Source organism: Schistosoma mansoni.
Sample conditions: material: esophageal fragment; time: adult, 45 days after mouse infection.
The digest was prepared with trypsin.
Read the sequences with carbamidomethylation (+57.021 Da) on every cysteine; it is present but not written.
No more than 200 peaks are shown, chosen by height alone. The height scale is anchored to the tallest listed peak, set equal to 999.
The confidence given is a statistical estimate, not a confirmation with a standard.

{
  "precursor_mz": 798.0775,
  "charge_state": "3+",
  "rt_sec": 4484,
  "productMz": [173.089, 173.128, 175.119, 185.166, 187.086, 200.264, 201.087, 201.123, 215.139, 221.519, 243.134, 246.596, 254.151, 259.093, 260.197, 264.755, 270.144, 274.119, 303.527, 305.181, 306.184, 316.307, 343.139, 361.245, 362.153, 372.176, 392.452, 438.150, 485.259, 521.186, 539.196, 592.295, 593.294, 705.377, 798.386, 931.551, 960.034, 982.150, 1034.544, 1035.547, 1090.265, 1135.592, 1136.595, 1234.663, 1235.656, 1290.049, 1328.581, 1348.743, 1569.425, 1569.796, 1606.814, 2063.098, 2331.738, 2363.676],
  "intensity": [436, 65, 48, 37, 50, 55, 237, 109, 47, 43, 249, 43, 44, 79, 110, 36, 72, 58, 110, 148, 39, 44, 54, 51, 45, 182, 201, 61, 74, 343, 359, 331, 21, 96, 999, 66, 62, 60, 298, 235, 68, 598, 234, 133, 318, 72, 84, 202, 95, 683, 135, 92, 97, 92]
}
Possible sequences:
#1 AEWSSLLEELVTSNKISAESAK 90%
Modifications: none
Chemical formula: C104H170N26O38
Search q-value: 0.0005
Peak assignments: 201.087 -> b2; 201.123 -> y2-NH3; 305.181 -> y3; 306.184 -> y3 M+1; 372.176 -> internal LEE; 485.259 -> internal LLEE; 592.295 -> y6; 593.294 -> y6 M+1; 705.377 -> y7; 1034.544 -> y10; 1035.547 -> y10 M+1; 1135.592 -> y11; 1136.595 -> y11 M+1; 1234.663 -> y12